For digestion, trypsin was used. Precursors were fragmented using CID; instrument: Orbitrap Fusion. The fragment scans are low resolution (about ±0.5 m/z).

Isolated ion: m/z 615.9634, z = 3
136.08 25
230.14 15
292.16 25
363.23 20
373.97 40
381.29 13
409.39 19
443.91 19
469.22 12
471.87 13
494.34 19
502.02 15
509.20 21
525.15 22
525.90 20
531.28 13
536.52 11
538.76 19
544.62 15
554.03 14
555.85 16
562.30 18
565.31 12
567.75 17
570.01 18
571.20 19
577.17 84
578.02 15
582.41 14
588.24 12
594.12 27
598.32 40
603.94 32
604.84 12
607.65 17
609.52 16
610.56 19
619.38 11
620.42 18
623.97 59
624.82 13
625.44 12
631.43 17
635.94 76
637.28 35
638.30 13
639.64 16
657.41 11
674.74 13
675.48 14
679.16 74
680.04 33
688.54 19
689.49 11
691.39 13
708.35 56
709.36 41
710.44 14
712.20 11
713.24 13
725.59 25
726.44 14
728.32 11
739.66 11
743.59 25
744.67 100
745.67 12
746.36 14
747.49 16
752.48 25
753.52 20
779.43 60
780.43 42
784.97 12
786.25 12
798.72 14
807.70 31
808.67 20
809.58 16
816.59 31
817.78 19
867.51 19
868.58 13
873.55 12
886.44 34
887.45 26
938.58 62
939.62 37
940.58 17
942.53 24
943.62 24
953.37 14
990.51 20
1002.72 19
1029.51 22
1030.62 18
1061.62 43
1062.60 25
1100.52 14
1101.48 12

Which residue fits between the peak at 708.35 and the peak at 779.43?
They sit 71.08 apart, and that matches alanine (A) (residue mass 71.04).

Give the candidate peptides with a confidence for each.
TQSSASLAASYAAQQHPQ 0.99

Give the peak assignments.
  136.08 immonium Y
  230.14 b2
  363.23 y3-H2O
  381.29 y3
  409.39 b9^2
  509.20 y4
  562.30 b6
  570.01 b12^2
  637.28 y5
  638.30 y5 13C
  675.48 b7
  708.35 y6
  728.32 b8-H2O
  746.36 b8
  779.43 y7
  942.53 y8
  1029.51 y9
  1030.62 y9 13C
  1100.52 y10
  1101.48 y10 13C

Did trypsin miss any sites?
It has none.

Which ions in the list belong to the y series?
y3, y4, y5, y6, y7, y8, y9 and y10.

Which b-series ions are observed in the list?
b2, b6, b7, b8, b9 and b12.

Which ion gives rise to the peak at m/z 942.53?
You are looking at y8 at m/z 942.53, which corresponds to the last 8 residues (YAAQQHPQ), charge 1+.